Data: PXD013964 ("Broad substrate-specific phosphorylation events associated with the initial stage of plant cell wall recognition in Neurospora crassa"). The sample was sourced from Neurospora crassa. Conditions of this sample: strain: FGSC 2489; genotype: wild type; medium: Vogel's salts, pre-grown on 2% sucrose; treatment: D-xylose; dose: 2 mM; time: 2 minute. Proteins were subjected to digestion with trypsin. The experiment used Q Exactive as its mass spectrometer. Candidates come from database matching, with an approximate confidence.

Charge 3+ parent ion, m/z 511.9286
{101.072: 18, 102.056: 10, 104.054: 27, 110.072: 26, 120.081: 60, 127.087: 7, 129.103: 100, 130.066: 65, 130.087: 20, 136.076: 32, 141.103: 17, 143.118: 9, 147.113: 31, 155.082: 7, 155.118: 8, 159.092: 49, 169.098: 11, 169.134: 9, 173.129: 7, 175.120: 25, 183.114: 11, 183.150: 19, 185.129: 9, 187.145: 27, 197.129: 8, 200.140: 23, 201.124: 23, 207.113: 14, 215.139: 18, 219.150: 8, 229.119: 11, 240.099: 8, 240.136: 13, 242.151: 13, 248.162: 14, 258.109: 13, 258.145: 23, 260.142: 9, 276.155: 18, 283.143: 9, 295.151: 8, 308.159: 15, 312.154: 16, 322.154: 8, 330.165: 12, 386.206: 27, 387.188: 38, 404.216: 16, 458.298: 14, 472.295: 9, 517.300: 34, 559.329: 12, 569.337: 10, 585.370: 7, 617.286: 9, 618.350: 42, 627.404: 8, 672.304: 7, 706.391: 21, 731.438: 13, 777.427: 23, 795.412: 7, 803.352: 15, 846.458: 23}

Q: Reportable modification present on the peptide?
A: No modifications to list.

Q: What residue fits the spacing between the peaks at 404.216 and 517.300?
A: A gap of 113.084 fits leucine or isoleucine (L/I), residue mass 113.084.

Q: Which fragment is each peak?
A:
* 147.11 = y1
* 276.16 = y2
* 404.22 = y3
* 517.30 = y4
* 618.35 = y5
* 731.44 = y6
* 846.46 = y7
* 260.14 = b2
* 617.29 = b5
* 803.35 = b7
* 129.10 = y1-H2O
* 130.09 = y1-NH3
* 258.15 = y2-H2O
* 130.07 = y2-NH3++
* 386.21 = y3-H2O
* 387.19 = y3-NH3
* 312.15 = int. DLT-H2O
* 330.17 = int. DLT
* 101.07 = imm. Q
* 102.06 = imm. E
* 104.05 = imm. M
* 159.09 = imm. W

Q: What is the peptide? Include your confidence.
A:
1. MKGNWADLTLQEK (very high)

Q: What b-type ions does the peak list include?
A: b2, b5 and b7.

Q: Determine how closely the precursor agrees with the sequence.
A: Against the calculated m/z of 511.9292, the error is -1.1 ppm.